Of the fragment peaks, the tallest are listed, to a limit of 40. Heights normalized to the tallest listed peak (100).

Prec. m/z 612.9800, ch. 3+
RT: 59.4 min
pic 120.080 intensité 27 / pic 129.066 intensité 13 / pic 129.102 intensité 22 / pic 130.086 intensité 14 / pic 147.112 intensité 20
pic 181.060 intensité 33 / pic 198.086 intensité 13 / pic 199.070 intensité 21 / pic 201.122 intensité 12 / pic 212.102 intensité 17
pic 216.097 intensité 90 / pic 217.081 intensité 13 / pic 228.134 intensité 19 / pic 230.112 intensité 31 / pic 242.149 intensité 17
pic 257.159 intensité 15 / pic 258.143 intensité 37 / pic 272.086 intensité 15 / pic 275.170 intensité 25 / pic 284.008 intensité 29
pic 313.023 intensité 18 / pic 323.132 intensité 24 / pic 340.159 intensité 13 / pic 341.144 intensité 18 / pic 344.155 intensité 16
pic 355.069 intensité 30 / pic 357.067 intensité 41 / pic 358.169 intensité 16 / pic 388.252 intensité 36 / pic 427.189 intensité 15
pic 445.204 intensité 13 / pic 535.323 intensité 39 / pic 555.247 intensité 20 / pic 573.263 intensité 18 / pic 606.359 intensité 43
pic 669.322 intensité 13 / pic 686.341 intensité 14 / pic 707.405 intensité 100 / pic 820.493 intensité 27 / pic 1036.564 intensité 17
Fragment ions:
m/z 147.112: y1 +K
m/z 275.170: y2 +Q
m/z 388.252: y3 +L
m/z 535.323: y4 +F
m/z 606.359: y5 +A
m/z 707.405: y6 +T
m/z 820.493: y7 +L
m/z 1036.564: y9 +TD
m/z 216.097: b2 +SQ
m/z 344.155: b3 +Q
m/z 445.204: b4 +T
m/z 573.263: b5 +Q
m/z 686.341: b6 +L
m/z 129.102: y1-H2O
m/z 130.086: y1-NH3
m/z 257.159: y2-H2O
m/z 258.143: y2-NH3
m/z 198.086: b2-H2O
m/z 199.070: b2-NH3
m/z 427.189: b4-H2O
m/z 555.247: b5-H2O
m/z 669.322: b6-NH3
m/z 212.102: internal QT-H2O
m/z 217.081: internal N[Deamidated]T
m/z 230.112: internal QT
m/z 242.149: internal QL
m/z 340.159: internal QQT-H2O
m/z 358.169: internal QQT
m/z 120.080: imm(F)
Ranking:
  SQQTQLN[Deamidated]TDLTAFLQK (98%)
Mods: deamidation on N7
Matched intensity: 75%
Bonds covered: 13 of 15
Source protein: RWD domain-containing protein 2B (RWDD2B, P57060)
Protein positions: 128-143
Measured neutral mass: 1835.918 Da
Residues the ladder does not order: S1-Q2, T8-D9

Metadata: The sample was sourced from Homo sapiens. The peptides come from proteins digested with trypsin. The spectra were recorded with HCD fragmentation.